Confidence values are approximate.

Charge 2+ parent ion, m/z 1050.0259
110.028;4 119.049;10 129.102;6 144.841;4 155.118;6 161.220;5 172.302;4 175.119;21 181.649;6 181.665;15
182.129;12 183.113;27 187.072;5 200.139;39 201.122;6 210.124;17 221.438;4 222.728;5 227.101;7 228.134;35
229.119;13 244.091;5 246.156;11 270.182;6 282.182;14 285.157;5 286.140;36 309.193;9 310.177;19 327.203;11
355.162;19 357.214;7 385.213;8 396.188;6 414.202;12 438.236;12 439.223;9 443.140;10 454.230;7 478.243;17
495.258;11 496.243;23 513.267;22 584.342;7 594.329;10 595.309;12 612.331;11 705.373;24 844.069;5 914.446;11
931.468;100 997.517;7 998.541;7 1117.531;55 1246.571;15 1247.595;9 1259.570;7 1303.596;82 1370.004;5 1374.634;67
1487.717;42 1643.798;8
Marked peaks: 175.12 -> y1, 246.16 -> y2, 478.24 -> y4, 705.37 -> y6, 931.47 -> y8, 1117.53 -> y10, 1246.57 -> y11, 1303.60 -> y12, 1374.63 -> y13, 1487.72 -> y14, 1643.80 -> y16, 228.13 -> b2, 327.20 -> b3, 513.27 -> b5, 612.33 -> b6, 914.45 -> y8-NH3, 210.12 -> b2-H2O, 309.19 -> b3-H2O, 310.18 -> b3-NH3, 438.24 -> b4-H2O, 439.22 -> b4-NH3, 495.26 -> b5-H2O, 496.24 -> b5-NH3, 594.33 -> b6-H2O, 595.31 -> b6-NH3, 200.14 -> a2, 584.34 -> a6, 187.07 -> int. EG, 201.12 -> int. VE-CO, 227.10 -> int. EP, 229.12 -> int. VE, 244.09 -> int. GEG, 270.18 -> int. GVL, 286.14 -> int. VEG, 355.16 -> int. PEQ, 454.23 -> int. PEQV
First choice: QVVEGVLAGEGEPEQVMTAR 99%
Modified residues: none
Molecular formula: C88H147N25O32S
Theoretical neutral mass: 2098.0365 Da
Error: +0.4 ppm
Cleavages seen: 14 of 19
From protein: Aspartyl/glutamyl-tRNA(Asn/Gln) amidotransferase subunit B (gatB, P9WN61)
Species: Mycobacterium tuberculosis
Order not fixed by the main ion series: Q1-V2, G11-E12, P13-E14, Q15-V16, M17-T18

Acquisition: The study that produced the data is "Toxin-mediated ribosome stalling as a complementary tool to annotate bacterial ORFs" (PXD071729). In terms of species, the sample is from Mycobacterium tuberculosis H37Rv. Digest: trypsin. MS instrument: Orbitrap Eclipse.